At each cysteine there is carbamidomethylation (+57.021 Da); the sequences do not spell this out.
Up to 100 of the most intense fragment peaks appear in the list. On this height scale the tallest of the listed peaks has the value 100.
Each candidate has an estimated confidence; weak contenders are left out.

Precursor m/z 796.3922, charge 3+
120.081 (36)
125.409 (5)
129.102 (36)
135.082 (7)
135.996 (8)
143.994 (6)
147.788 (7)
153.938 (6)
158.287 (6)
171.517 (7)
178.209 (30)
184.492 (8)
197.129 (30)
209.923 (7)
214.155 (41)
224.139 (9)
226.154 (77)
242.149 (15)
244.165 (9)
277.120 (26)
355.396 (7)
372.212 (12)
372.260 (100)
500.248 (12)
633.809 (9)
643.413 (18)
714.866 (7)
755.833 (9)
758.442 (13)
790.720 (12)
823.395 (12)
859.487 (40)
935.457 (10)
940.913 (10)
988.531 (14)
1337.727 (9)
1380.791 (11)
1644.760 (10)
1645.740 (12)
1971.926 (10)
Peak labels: [(372.260, "y3+ +PKK"), (643.413, "y6+ +ATV"), (758.442, "y7+ +D"), (859.487, "y8+ +T"), (988.531, "y9+ +E"), (1644.760, "y15+"), (935.457, "y17++ +PK"), (242.149, "b2+ +QL"), (129.102, "y1-H2O+"), (224.139, "b2-H2O+"), (500.248, "b4-H2O+"), (633.809, "b11-H2O++"), (755.833, "b13-H2O++"), (214.155, "a2+"), (790.720, "parent-NH3+++"), (197.129, "int PV"), (226.154, "int PK"), (277.120, "int FE"), (120.081, "imm(F)")]
Interpretation: QLFEPKPVDDDDETDATVPKK
Estimated probability: 0.90
Modified residues: none
Calculated mass: 2386.1540 Da
Precursor error: +0.3 ppm
Share of listed intensity explained: 72%
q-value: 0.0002
Organism: Trichoplusia ni

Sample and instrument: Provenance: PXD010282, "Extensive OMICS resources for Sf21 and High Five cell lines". The study's record names Spodoptera frugiperda and Trichoplusia ni. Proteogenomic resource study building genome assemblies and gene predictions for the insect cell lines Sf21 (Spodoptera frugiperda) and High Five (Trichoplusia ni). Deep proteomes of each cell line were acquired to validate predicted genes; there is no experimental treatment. Conditions of this sample: strain: High Five; material: cells; extract: tryptic peptides, high pH reversed-phase prefractionated; method: MaxQuant Andromeda peak list, HCD FTMS. Enzyme: trypsin. Note that fragments of known charge are reported as if singly charged.